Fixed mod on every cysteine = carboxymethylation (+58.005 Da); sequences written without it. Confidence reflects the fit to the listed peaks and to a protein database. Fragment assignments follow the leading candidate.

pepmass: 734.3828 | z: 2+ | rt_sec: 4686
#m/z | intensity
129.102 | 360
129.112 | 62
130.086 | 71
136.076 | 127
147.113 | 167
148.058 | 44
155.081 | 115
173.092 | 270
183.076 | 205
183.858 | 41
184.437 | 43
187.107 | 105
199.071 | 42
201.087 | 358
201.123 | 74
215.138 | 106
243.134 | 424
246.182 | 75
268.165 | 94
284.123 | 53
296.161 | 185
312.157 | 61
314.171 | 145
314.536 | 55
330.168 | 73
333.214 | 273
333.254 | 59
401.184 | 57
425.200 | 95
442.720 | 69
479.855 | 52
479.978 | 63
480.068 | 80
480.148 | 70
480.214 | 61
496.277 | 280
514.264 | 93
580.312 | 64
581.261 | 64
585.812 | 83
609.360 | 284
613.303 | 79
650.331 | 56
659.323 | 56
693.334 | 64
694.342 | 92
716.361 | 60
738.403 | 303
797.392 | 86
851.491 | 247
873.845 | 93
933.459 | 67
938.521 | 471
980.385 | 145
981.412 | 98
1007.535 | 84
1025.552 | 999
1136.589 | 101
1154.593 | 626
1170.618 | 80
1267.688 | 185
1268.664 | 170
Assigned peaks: {"129.10": "y1-H2O", "130.09": "y1-NH3", "136.08": "Imm-Y", "147.11": "y1", "173.09": "a2", "183.08": "b2-H2O", "187.11": "internal SV", "201.09": "b2", "201.12": "internal SL", "215.14": "internal LE-CO", "243.13": "internal LE", "246.18": "y2", "296.16": "b3-H2O", "312.16": "internal LES-H2O", "314.17": "b3", "330.17": "internal LES", "333.21": "y3", "425.20": "b4-H2O", "496.28": "y4", "609.36": "y5", "738.40": "y6", "851.49": "y7", "938.52": "y8", "1007.54": "y9-H2O", "1025.55": "y9", "1136.59": "y10-H2O", "1154.59": "y10", "1267.69": "y11"}
Shortlist: {"EALESSLELYSVK": "99%"}
Molecular formula: C65H106N14O24 | Theoretical neutral mass: 1466.7504 Da | Matched intensity: 73% | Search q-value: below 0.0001

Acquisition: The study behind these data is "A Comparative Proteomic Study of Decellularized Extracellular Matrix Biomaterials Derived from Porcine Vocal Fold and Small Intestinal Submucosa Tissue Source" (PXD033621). Sample: Sus scrofa. Proteins were cut into peptides with trypsin. Run on Orbitrap Fusion.